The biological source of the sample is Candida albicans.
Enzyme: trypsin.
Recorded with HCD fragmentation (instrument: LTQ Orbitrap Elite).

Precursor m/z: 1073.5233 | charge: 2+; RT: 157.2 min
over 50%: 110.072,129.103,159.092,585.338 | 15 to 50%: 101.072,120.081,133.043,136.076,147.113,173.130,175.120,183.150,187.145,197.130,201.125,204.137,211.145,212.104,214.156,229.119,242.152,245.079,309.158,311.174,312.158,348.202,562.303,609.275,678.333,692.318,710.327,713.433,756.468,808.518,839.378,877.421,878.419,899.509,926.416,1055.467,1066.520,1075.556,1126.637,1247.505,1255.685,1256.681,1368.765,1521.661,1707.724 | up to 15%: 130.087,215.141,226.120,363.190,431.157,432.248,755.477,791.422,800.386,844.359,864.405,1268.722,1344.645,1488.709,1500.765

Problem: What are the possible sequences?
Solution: {"DEWSEMLEQVWKPEIAR": "firm, 99%"}

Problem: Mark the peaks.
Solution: 175.120 [y1], 585.338 [y5], 713.433 [y6], 899.509 [y7], 1126.637 [y9], 1255.685 [y10], 1368.765 [y11], 245.079 [b2], 431.157 [b3], 101.072 [immonium Q], 159.092 [immonium W], 1256.681 [y10 M+1]

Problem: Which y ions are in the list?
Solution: y1, y5, y6, y7, y9, y10 and y11.

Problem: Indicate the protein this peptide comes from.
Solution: Hmx1p (HMX1, Q5AB97), residues 86 to 102.